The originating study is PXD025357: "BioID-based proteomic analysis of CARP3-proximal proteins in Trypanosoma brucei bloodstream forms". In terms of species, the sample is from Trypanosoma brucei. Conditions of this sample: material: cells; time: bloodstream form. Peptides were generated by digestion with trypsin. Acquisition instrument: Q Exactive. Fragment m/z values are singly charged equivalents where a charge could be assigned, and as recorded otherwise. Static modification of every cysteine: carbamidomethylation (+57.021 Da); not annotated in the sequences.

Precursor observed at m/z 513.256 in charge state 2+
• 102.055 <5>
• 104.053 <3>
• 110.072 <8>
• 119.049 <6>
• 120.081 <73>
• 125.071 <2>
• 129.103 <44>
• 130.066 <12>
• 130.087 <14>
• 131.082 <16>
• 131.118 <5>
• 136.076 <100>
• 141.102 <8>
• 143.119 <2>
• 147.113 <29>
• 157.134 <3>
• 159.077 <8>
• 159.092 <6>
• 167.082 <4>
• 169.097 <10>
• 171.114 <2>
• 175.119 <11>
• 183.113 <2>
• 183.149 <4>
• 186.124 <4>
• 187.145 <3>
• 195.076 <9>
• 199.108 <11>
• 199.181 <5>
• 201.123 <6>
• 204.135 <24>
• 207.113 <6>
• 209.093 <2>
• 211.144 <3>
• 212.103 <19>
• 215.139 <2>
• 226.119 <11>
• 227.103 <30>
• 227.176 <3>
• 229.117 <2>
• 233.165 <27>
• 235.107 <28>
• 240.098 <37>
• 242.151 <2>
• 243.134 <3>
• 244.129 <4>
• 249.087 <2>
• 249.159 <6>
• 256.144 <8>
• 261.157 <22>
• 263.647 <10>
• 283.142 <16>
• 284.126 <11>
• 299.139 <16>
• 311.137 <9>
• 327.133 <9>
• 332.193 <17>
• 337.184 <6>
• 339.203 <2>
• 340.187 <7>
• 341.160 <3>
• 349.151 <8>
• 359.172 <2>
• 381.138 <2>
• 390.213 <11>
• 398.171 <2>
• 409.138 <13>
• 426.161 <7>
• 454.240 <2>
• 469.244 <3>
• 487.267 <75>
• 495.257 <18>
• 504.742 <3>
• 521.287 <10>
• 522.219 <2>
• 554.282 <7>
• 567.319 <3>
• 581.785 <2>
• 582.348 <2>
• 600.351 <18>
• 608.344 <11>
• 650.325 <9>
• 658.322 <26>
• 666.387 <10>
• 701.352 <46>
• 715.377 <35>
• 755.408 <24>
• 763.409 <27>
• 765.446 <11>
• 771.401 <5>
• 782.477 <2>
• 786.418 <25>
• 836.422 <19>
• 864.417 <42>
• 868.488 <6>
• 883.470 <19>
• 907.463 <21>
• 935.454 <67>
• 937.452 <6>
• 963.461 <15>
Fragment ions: y(1) 147.113, y(2) 204.135, y(3) 390.213, y(4) 487.267, y(5) 600.351, y(6) 715.377, y(7) 786.418, y(8) 883.470, b(2) 240.098, b(3) 311.137, b(4) 426.161, y(1)-H2O 129.103, y(1)-NH3 130.087, y(2)-H2O 186.124, b(4)-NH3 409.138, b(5)-NH3 522.219, a(2) 212.103, a(3) 283.142, a(4) 398.171, precursor-NH3^2 504.742, internal PAD 284.126, internal PWG 341.160, immonium W 159.092
Suggested sequence: [Formyl]-NPADLPWGK, probability 0.85
Elemental formula: C47H68N12O14
Monoisotopic mass: 1024.4978 Da
Explained intensity: 31%
Order taken from the database: none